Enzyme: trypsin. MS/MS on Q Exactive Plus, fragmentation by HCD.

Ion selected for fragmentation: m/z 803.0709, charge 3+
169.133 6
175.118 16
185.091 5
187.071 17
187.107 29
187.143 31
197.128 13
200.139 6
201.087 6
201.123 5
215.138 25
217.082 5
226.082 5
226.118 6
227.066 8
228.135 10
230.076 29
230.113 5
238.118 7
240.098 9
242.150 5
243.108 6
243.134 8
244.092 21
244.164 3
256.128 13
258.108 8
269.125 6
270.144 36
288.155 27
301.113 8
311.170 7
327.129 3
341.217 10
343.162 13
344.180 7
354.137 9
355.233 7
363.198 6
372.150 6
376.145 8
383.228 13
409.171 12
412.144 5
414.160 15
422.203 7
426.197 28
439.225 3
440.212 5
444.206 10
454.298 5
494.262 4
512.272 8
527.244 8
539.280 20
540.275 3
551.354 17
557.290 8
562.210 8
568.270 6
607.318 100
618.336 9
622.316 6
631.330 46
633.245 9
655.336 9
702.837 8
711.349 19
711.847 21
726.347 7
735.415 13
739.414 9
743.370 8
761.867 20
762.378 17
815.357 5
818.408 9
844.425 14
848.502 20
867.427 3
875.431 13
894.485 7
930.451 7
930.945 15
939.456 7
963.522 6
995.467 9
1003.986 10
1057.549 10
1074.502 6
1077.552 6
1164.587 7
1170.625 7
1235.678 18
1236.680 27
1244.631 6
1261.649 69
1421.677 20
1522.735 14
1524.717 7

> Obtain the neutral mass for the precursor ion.
2406.191 Da, obtained as 3 × (m/z − 1.00728).

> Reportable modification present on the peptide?
Yes - carbamidomethylation on C10.

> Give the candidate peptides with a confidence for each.
SVTLEQNLTC[Carbamidomethyl]PSNDLKPFTSR
Reliability: very high, 99%

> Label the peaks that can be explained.
175.118 (y1), 185.091 (internal-PS), 187.107 (b2), 187.143 (internal-TL-CO), 197.128 (internal-TL-H2O), 200.139 (internal-NL-CO), 201.123 (internal-VT), 215.138 (internal-TL), 228.135 (internal-NL), 230.076 (internal-ND), 230.113 (internal-EQ-CO), 240.098 (internal-EQ-H2O), 243.108 (internal-QN), 243.134 (internal-LE), 258.108 (internal-EQ), 270.144 (b3-H2O), 288.155 (b3), 343.162 (internal-NDL), 344.180 (internal-TLE), 354.137 (internal-EQN-H2O), 363.198 (y3), 372.150 (internal-EQN), 383.228 (b4-H2O), 414.160 (internal-PSND), 512.272 (b5-H2O), 527.244 (internal-PSNDL), 539.280 (y9++), 607.318 (y5), 622.316 (y11-H2O++), 631.330 (y11++), 655.336 (internal-PSNDLK), 702.837 (y12-NH3++), 711.349 (y12++), 711.847 (y12++ isotope), 735.415 (y6), 761.867 (y13++), 818.408 (y14++), 848.502 (y7), 875.431 (y15++), 930.451 (y16-H2O++), 930.945 (y16-NH3++), 939.456 (y16++), 963.522 (y8), 995.467 (y17-NH3++), 1003.986 (y17++), 1077.552 (y9), 1164.587 (y10), 1244.631 (y11-NH3), 1261.649 (y11), 1421.677 (y12), 1522.735 (y13)

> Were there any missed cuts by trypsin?
No.